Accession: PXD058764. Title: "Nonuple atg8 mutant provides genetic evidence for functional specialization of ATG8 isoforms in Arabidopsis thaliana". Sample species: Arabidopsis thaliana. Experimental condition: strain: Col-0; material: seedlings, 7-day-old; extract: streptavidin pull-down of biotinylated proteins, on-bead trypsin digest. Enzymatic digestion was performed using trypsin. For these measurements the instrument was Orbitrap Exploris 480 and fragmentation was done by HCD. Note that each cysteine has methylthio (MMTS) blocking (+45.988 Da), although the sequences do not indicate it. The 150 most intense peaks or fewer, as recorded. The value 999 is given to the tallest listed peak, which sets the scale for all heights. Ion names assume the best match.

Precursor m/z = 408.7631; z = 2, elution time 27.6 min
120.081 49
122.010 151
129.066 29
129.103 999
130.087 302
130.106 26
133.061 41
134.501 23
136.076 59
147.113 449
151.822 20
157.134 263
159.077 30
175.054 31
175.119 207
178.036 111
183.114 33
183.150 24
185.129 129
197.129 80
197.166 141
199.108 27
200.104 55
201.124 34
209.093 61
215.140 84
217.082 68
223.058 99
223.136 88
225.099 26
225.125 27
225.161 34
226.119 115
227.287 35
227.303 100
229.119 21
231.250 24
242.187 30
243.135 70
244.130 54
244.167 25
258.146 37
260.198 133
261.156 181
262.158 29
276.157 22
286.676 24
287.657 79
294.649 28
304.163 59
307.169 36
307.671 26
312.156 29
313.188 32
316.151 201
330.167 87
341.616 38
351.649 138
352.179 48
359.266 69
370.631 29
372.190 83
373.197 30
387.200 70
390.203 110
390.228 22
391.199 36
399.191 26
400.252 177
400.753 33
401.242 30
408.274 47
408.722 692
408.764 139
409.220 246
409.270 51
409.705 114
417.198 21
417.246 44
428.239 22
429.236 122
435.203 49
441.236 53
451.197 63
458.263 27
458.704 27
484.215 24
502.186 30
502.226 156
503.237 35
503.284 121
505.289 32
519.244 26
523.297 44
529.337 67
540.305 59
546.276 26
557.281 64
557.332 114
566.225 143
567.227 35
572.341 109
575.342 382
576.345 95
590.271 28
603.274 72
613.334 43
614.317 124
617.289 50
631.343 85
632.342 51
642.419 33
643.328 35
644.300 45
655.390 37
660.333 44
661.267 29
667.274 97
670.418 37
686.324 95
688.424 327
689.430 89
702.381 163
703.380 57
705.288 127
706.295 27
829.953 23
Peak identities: 129.103 y1-H2O; 130.087 y1-NH3; 130.106 y1-H2O isotope; 147.113 y1; 225.161 b2-NH3; 242.187 b2; 260.198 y2; 312.156 internal ISE-H2O; 316.151 internal SEV; 330.167 internal ISE; 359.266 y3; 400.252 precursor-NH3++; 400.753 precursor-NH3++ isotope; 408.764 precursor++; 429.236 internal ISEV; 441.236 b4-NH3; 458.263 b4; 529.337 a5; 540.305 b5-NH3; 557.332 b5; 575.342 y5; 576.345 y5 isotope; 642.419 a6; 670.418 b6; 688.424 y6; 689.430 y6 isotope
Best match: KISEVIK, probable, 85% / another sequence or form, unlikely, 15%
PTMs: none | Chemical formula: C37H69N9O11 | Theoretical neutral mass: 815.5117 Da | Precursor mass error: -0.0 ppm | Cleavages seen: 5 of 6 | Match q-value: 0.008 | Precursor neutral mass: 815.512 Da | Stretches of unproven order: S3-E4